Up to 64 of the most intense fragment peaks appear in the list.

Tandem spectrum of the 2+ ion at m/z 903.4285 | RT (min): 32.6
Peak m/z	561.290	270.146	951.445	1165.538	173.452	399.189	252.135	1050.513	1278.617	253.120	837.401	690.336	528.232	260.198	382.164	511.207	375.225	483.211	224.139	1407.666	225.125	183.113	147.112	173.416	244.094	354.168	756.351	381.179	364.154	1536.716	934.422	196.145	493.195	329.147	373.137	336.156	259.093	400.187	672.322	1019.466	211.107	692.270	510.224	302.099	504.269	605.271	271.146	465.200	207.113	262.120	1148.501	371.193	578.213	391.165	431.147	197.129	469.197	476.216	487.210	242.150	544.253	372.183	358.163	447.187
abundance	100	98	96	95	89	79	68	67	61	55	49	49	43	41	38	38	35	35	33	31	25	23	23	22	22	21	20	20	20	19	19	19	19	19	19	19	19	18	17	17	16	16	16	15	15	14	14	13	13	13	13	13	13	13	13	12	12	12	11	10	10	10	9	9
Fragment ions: -
Peptide: unknown
Measured neutral mass: 1804.842 Da

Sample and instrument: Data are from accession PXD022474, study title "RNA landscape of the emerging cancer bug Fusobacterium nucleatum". Sample organism: Fusobacterium nucleatum subsp. nucleatum ATCC 23726. enzyme=trypsin. Tandem mass spectra were obtained on Orbitrap Fusion by means of HCD fragmentation.